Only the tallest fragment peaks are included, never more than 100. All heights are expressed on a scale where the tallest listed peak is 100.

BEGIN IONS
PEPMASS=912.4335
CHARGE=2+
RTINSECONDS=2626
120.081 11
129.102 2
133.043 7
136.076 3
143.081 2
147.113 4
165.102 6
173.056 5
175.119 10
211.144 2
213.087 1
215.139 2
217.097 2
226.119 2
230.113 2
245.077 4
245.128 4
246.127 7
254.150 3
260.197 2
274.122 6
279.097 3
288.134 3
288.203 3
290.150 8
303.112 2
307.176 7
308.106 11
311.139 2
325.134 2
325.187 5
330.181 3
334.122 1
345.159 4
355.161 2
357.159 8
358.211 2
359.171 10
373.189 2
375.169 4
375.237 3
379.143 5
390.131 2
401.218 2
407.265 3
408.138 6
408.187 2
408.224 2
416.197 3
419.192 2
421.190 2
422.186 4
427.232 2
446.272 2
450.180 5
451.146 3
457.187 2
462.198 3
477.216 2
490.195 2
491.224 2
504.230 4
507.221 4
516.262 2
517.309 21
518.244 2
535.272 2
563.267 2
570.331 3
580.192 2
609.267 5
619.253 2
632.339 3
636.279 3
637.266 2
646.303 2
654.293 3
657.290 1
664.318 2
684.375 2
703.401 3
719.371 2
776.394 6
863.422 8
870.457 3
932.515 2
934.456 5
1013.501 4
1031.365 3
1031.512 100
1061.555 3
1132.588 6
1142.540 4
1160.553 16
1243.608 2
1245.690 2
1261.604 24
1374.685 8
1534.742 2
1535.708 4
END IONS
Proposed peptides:
  AAFC[Carbamidomethyl]LTEPASGSDAASIR (very strong, 99%)
Mods: carbamidomethylation on C4
Formula: C76H122N22O28S
Intensity explained: 63%
Source protein: Complex I assembly factor ACAD9, mitochondrial (ACAD9, Q9H845)
Position in protein: 176-193
Order not fixed by the main ion series: none
What each peak is:
175.12 y(1)
288.20 y(2)
375.24 y(3)
446.27 y(4)
517.31 y(5)
632.34 y(6)
719.37 y(7)
776.39 y(8)
863.42 y(9)
934.46 y(10)
1031.51 y(11)
516.26 y(11)++
1160.55 y(12)
1261.60 y(13)
1374.69 y(14)
143.08 b(2)
290.15 b(3)
450.18 b(4)
563.27 b(5)
664.32 b(6)
358.21 y(3)-NH3
1013.50 y(11)-H2O
1142.54 y(12)-H2O
1243.61 y(13)-H2O
646.30 b(6)-H2O
422.19 a(4)
535.27 a(5)
215.14 internal LT
230.11 internal AAS
246.13 internal C[Carbamidomethyl]L-CO
274.12 internal C[Carbamidomethyl]L
308.11 internal FC[Carbamidomethyl]
357.16 internal C[Carbamidomethyl]LT-H2O
375.17 internal C[Carbamidomethyl]LT
379.14 internal AFC[Carbamidomethyl]
421.19 internal FC[Carbamidomethyl]L
120.08 imm. F
133.04 imm. C(cam)

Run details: Sampled organism(s): Homo sapiens. Note that fragmentation was by HCD.